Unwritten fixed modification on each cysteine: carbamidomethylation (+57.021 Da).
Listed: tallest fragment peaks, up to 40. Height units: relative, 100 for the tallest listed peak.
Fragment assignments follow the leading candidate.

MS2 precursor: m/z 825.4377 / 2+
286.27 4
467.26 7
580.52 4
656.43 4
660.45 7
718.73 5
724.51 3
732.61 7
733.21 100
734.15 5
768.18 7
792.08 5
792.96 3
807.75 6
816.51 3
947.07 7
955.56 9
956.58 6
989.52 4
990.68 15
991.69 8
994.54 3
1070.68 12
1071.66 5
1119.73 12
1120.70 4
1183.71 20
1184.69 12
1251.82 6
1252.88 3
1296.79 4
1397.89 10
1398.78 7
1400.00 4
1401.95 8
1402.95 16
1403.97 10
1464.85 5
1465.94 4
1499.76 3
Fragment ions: 733.21 -> y13(2+), 1183.71 -> y10, 1184.69 -> y10 13C, 1070.68 -> y9, 955.56 -> y8, 467.26 -> b5, 956.58 -> y8 13C, 1071.66 -> y9 13C, 1464.85 -> y13, 580.52 -> b6, 656.43 -> y5, 1465.94 -> y13 13C, 1296.79 -> y11, 816.51 -> prec-H2O(2+), 1499.76 -> b14, 994.54 -> b10
Match: GQPAIIDGELYNEVK[Label:2H(4)], firm
Mods: a SILAC label on K15 | Formula: C73H112[2H]4N18O25 | Precursor mass error: -0.1 ppm | Explained intensity: 55% | Bond coverage: 7 of 14 | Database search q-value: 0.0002 | Protein's organism: Homo sapiens | Measured neutral mass: 1648.861 Da | Order taken from the database: G1-Q2, P3-A4, G8-L10, Y11-V14

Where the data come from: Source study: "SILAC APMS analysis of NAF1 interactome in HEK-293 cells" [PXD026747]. Organism of origin: Homo sapiens. Sample details: strain: Flp-In T-REx 293; material: cells; time: 3 h induction. Protease used: trypsin. Instrument | LTQ Orbitrap Elite. Fragment tolerance: 0.5 m/z.